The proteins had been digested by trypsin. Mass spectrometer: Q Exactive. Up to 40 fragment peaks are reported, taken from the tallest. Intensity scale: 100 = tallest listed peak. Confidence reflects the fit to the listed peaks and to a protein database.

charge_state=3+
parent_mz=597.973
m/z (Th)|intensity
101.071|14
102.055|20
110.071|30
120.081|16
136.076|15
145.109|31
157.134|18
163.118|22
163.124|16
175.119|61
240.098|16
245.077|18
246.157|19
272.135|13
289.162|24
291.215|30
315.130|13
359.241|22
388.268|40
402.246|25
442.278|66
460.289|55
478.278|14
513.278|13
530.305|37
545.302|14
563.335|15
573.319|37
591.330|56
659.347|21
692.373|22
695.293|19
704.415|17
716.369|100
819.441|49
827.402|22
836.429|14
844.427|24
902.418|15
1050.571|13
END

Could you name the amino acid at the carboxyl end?
R, that is, arginine.

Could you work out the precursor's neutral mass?
1790.897 Da. Working: subtract the proton mass 1.00728 from the m/z, then multiply by 3.

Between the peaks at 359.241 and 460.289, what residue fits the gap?
The spacing of 101.048 matches threonine (T), whose residue mass is 101.048.

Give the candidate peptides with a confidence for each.
[iTRAQ4plex]-TITMLDEQGEQLNR
P(correct): 0.99

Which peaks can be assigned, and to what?
175.119 y1, 289.162 y2, 402.246 y3, 530.305 y4, 659.347 y5, 716.369 y6, 844.427 y7, 246.157 b1, 359.241 b2, 460.289 b3, 591.330 b4, 704.415 b5, 819.441 b6, 272.135 y2-NH3, 513.278 y4-NH3, 827.402 y7-NH3, 442.278 b3-H2O, 573.319 b4-H2O, 563.335 a4, 245.077 int(DE), 315.130 int(EQG), 101.071 imm. Q, 102.055 imm. E, 145.109 tag ion

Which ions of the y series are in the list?
y1, y2, y3, y4, y5, y6 and y7.

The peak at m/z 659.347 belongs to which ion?
The m/z 659.347 peak is y5, meaning the last 5 residues (EQLNR), charge 1+.

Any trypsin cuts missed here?
Missed sites: 0.

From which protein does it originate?
Synaptosomal-associated protein 23 (Snap23, O09044), residues 41 to 54.